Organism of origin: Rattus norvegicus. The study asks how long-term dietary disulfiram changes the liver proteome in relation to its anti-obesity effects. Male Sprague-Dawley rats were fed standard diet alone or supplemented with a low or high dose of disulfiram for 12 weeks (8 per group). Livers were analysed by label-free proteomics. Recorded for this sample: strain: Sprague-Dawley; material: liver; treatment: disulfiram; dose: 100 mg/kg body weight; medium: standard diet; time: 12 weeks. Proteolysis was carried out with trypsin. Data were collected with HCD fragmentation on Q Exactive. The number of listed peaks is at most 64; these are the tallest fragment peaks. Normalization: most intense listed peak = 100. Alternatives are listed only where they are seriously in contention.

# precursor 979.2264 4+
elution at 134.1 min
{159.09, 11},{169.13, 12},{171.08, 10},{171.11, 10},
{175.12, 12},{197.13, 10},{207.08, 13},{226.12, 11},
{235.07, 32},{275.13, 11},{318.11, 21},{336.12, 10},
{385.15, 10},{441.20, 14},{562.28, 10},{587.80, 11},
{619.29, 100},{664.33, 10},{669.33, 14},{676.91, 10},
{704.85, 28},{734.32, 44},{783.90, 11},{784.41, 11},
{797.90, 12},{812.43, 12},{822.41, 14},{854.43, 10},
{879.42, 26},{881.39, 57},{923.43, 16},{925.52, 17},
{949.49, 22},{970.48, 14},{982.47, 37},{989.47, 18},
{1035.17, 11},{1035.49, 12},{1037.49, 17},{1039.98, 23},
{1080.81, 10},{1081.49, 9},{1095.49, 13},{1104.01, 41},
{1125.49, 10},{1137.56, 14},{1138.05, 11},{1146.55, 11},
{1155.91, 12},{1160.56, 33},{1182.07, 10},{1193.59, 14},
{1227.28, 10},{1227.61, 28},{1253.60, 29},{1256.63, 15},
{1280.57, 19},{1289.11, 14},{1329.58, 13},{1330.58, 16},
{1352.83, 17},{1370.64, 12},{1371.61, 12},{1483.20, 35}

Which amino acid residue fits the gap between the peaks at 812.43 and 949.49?
That is a gap of 137.06, so it matches histidine (H) (residue mass 137.06).

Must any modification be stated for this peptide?
Yes. The peptide carries the following: oxidation on M1 and deamidation on N28.

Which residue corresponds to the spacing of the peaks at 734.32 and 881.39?
With a residue mass of 147.07, phenylalanine (F) matches the gap of 147.07.

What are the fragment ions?
mz,ion
175.12,y1 +R
619.29,y6
734.32,y7 +N[Deamidated]
881.39,y8 +F
441.20,y8++
1037.49,y10 +GV
1280.57,y12 +NE
982.47,y18++
1039.98,y19++ +D
1104.01,y20++ +Q
1160.56,y21++ +L
1253.60,y22++ +W
1289.11,y23++ +A
1370.64,y24++ +Y
1483.20,y26++ +PQ
1155.91,y30+++
1193.59,y31+++ +L
1227.28,y32+++ +T
235.07,b2 +M[Oxidation]S
336.12,b3 +T
812.43,b7
949.49,b8 +H
587.80,b10++ +PQ
669.33,b11++ +Y
704.85,b12++ +A
797.90,b13++ +W
854.43,b14++ +L
1095.49,y20-NH3++
171.08,b2-CH4SO
318.11,b3-H2O
207.08,a2
171.11,internal LG
226.12,internal PQ
275.13,internal HH
159.09,Imm-W
1227.61,y32+++ M+1

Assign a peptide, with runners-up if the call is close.
M[Oxidation]STLLIHHPQYAWLQDLGLREDNEGVFN[Deamidated]GSWGGR
Estimated confidence: firm